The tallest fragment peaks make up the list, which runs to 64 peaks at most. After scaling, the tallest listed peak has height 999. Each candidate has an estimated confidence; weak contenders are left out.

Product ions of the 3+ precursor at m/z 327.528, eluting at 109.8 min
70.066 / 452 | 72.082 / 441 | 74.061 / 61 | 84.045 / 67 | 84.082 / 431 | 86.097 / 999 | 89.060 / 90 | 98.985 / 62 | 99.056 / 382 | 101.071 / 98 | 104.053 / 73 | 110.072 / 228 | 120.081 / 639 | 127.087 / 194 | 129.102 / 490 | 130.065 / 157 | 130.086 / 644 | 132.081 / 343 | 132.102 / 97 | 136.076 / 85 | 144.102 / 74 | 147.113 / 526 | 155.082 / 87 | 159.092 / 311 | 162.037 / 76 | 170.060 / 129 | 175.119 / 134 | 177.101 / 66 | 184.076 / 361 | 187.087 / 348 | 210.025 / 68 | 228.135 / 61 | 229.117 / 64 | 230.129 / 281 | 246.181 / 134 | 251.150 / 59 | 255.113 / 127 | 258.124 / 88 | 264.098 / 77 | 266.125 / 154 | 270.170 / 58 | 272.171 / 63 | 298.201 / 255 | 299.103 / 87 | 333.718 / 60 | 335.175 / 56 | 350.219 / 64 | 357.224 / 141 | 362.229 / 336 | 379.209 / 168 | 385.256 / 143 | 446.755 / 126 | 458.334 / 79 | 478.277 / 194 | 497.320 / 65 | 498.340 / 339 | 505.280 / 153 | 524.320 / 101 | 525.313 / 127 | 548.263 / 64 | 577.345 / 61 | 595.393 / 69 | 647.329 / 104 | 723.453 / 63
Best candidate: AWGAHLVVK - 0.99
Monoisotopic mass: 979.5603 Da; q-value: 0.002; Observed mass: 979.562 Da; Termini: one end was not made by the enzyme
Interpreted peaks:
70.066 / 452 [n/a] | 72.082 / 441 [imm V] | 74.061 / 61 [y1(2+)] | 84.045 / 67 [n/a] | 84.082 / 431 [imm K-NH3] | 86.097 / 999 [imm L/I] | 89.060 / 90 [n/a] | 98.985 / 62 [n/a] | 99.056 / 382 [n/a] | 101.071 / 98 [n/a] | 104.053 / 73 [n/a] | 110.072 / 228 [imm H] | 120.081 / 639 [n/a] | 127.087 / 194 [n/a] | 129.102 / 490 [y1-H2O] | 130.065 / 157 [n/a] | 130.086 / 644 [y1-NH3] | 132.081 / 343 [n/a] | 132.102 / 97 [n/a] | 136.076 / 85 [n/a] | 144.102 / 74 [n/a] | 147.113 / 526 [y1] | 155.082 / 87 [n/a] | 159.092 / 311 [imm W] | 162.037 / 76 [n/a] | 170.060 / 129 [n/a] | 175.119 / 134 [n/a] | 177.101 / 66 [n/a] | 184.076 / 361 [n/a] | 187.087 / 348 [n/a] | 210.025 / 68 [n/a] | 228.135 / 61 [n/a] | 229.117 / 64 [n/a] | 230.129 / 281 [a2] | 246.181 / 134 [y2] | 251.150 / 59 [n/a] | 255.113 / 127 [n/a] | 258.124 / 88 [b2] | 264.098 / 77 [n/a] | 266.125 / 154 [internal-GAH] | 270.170 / 58 [n/a] | 272.171 / 63 [n/a] | 298.201 / 255 [y5(2+)] | 299.103 / 87 [n/a] | 333.718 / 60 [y6(2+)] | 335.175 / 56 [n/a] | 350.219 / 64 [internal-HLV] | 357.224 / 141 [n/a] | 362.229 / 336 [y7(2+)] | 379.209 / 168 [internal-GAHL] | 385.256 / 143 [n/a] | 446.755 / 126 [y8-NH3(2+)] | 458.334 / 79 [y4] | 478.277 / 194 [n/a] | 497.320 / 65 [n/a] | 498.340 / 339 [n/a] | 505.280 / 153 [n/a] | 524.320 / 101 [n/a] | 525.313 / 127 [n/a] | 548.263 / 64 [n/a] | 577.345 / 61 [n/a] | 595.393 / 69 [y5] | 647.329 / 104 [n/a] | 723.453 / 63 [y7]

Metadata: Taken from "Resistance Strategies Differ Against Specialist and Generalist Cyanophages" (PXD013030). The sample: organism: Synechococcus; treatment: cyanophage infection. Digested with trypsin. Acquired on Q Exactive with HCD.